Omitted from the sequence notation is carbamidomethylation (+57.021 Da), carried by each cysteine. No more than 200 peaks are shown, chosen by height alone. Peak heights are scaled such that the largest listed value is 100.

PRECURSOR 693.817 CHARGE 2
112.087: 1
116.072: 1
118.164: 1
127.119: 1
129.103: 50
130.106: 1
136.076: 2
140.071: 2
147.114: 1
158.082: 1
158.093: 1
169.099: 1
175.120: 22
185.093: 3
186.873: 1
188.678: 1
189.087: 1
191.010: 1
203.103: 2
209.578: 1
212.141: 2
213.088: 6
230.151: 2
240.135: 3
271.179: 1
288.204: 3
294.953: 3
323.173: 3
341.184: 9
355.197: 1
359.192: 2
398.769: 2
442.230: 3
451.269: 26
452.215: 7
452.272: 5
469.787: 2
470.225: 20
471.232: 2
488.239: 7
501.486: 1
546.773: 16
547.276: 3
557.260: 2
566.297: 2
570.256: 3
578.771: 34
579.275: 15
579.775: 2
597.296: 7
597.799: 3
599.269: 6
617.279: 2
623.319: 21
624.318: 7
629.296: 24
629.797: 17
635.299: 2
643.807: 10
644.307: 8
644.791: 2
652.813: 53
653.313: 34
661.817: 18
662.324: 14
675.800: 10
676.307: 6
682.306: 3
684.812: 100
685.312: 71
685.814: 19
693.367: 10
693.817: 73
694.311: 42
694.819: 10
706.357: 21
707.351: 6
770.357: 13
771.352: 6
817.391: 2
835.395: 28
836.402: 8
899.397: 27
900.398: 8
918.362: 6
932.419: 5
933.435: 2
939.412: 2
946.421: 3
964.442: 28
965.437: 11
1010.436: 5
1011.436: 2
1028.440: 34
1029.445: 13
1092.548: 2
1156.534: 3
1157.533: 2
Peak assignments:
Imm-R-NH3 112.09
Imm-Y 136.08
y1-NH3 158.09
y1 175.12
a2 203.10
internal TK-H2O 212.14
b2-H2O 213.09
internal TK 230.15
y2-NH3 271.18
y2 288.20
b3-H2O 341.18
b3 359.19
y3 451.27
y3 M+1 452.27
b4-H2O 470.23
b4-H2O M+1 471.23
b4 488.24
y9-CH4SO^2 546.77
y9-CH4SO^2 M+1 547.28
y4 566.30
y9-NH3^2 570.26
y9^2 578.77
y9^2 M+1 579.28
y9^2 M+2 579.78
y10-CH4SO^2 597.30
y10-CH4SO^2 M+1 597.80
b5-H2O 599.27
b5 617.28
y5 623.32
y5 M+1 624.32
y10^2 629.30
y10^2 M+1 629.80
precursor-CH4SO^2 661.82
precursor-CH4SO^2 M+1 662.32
precursor-H2O^2 684.81
precursor-H2O^2 M+1 685.31
precursor-H2O^2 M+2 685.81
precursor^2 693.82
y6-CH4SO 706.36
y6 770.36
y7-CH4SO 835.40
y7-CH4SO M+1 836.40
y7 899.40
y7 M+1 900.40
b8-H2O 918.36
y8-CH4SO 964.44
y8-CH4SO M+1 965.44
y8-H2O 1010.44
y8-H2O M+1 1011.44
y8 1028.44
y8 M+1 1029.45
y9 1156.53
y9 M+1 1157.53
Proposed peptide: ETKEEM[Oxidation]GDYIR
Est. probability: 99%
Other candidates: none found
Mods: oxidation on M6
Elemental formula: C57H91N15O23S
Protein match: Coiled-coil domain-containing protein 93 (CCDC93, Q567U6)
Position in protein: 129-139
Organism: Homo sapiens
Neutral mass: 1385.619 Da
Residues the ladder does not order: none

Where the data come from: The sample was taken from Homo sapiens. Spectra were acquired by HCD fragmentation.